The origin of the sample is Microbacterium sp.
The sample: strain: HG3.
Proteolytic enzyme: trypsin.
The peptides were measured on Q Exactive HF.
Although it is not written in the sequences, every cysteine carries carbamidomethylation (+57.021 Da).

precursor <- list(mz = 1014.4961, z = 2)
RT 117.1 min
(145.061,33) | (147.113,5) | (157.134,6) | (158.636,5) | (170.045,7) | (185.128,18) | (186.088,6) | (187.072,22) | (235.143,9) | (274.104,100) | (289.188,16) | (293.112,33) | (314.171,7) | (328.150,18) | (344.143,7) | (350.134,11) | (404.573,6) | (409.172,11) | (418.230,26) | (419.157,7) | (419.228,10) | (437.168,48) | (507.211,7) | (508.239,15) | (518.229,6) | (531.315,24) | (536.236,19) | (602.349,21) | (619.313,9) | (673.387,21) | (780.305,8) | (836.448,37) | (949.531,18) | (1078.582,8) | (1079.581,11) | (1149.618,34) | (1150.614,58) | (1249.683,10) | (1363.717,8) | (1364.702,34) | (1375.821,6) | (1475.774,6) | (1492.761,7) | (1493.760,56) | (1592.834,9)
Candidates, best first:
* SGEYVEDVAELYAAIEAAK (99%)
Modified residues: none
Elemental formula: C90H138N20O33
Calculated monoisotopic mass: 2026.9735 Da
Error: +2.0 ppm
Explained intensity: 70%
Bond coverage: 16 of 18
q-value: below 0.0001
Measured neutral mass: 2026.978 Da
Labelled peaks: b2 at 145.061, y1 at 147.113, int AI-CO at 157.134, int AI at 185.128, int GE at 187.072, b3 at 274.104, y3 at 289.188, int EY at 293.112, int AEL at 314.171, int VED at 344.143, int GEY at 350.134, a4 at 409.172, y4 at 418.230, b4-H2O at 419.157, int LYAA at 419.228, b4 at 437.168, int YVED at 507.211, a5 at 508.239, b5-H2O at 518.229, y5 at 531.315, b5 at 536.236, y6 at 602.349, y7 at 673.387, b7 at 780.305, y8 at 836.448, y9 at 949.531, y10 at 1078.582, y11 at 1149.618, y13 at 1363.717, y14 at 1492.761